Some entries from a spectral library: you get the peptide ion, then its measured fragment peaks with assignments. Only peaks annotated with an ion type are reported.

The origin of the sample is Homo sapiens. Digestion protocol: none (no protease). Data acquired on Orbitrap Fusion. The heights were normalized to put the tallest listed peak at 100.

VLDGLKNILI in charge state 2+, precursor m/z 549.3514
84.081 | 5 (imm K-NH3)
86.097 | 100 (imm L/I)
132.103 | 21 (y1)
185.166 | 17 (a2)
213.162 | 8 (b2)
245.188 | 6 (y2)
498.294 | 6 (b5)
600.412 | 4 (y5)
722.422 | 4 (b7-H2O)
740.437 | 18 (b7)
853.521 | 62 (b8)
885.548 | 17 (y8)
938.606 | 8 (a9)
966.606 | 57 (b9)
1097.703 | 73 (parent)
Match confidence: 0.98

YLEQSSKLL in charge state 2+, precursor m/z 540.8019
84.045 | 1 (imm E-H2O)
84.081 | 2 (imm K-NH3)
86.097 | 12 (imm L/I)
132.103 | 3 (y1)
136.077 | 21 (imm Y)
215.141 | 2 (LE-CO internal)
243.136 | 1 (LE internal)
245.188 | 2 (y2)
249.162 | 14 (a2)
277.157 | 6 (b2)
303.169 | 1 (SSK internal)
373.284 | 1 (y3)
406.201 | 1 (b3)
416.254 | 2 (SSKL internal)
460.317 | 1 (y4)
547.350 | 4 (y5)
658.384 | 2 (y6-NH3)
675.410 | 3 (y6)
786.442 | 4 (y7-H2O)
804.453 | 14 (y7)
836.423 | 6 (b7)
917.539 | 2 (y8)
921.511 | 2 (a8)
931.492 | 2 (b8-H2O)
949.507 | 14 (b8)
1080.605 | 100 (parent)
Match confidence: 0.99

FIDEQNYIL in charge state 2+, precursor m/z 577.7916
86.096 | 38 (imm L/I)
120.080 | 12 (imm F)
132.102 | 17 (y1)
136.075 | 39 (imm Y)
233.165 | 10 (a2)
243.109 | 3 (QN internal)
245.077 | 4 (DE internal)
245.186 | 9 (y2)
261.160 | 4 (b2)
373.135 | 3 (DEQ internal)
376.187 | 5 (b3)
487.180 | 3 (DEQN internal)
505.229 | 3 (b4)
633.291 | 6 (b5)
730.306 | 5 (b6-NH3)
747.332 | 24 (b6)
882.399 | 12 (a7)
893.370 | 13 (b7-NH3)
910.396 | 100 (b7)
1006.454 | 8 (b8-NH3)
1023.479 | 61 (b8)
Match confidence: 0.99

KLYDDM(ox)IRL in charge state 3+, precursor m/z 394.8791
86.096 | 48 (imm L/I)
88.039 | 12 (imm D)
132.102 | 7 (y1)
136.075 | 84 (imm Y)
214.191 | 4 (a2)
224.176 | 5 (b2-H2O)
225.160 | 5 (b2-NH3)
242.186 | 5 (b2)
270.193 | 4 (y2-H2O)
271.177 | 18 (y2-NH3)
288.204 | 92 (y2)
387.240 | 5 (b3-H2O)
401.288 | 100 (y3)
405.251 | 16 (b3)
471.222 | 4 (y7^2+)
484.325 | 25 (y4-CH4SO)
520.278 | 31 (b4)
548.324 | 22 (y4)
599.352 | 22 (y5-CH4SO)
617.294 | 9 (b5-H2O)
635.304 | 70 (b5)
663.350 | 16 (y5)
714.379 | 38 (y6-CH4SO)
778.378 | 4 (y6)
782.340 | 23 (b6)
877.443 | 38 (y7-CH4SO)
990.526 | 14 (y8-CH4SO)
1051.527 | 11 (b8)
Match confidence: 0.99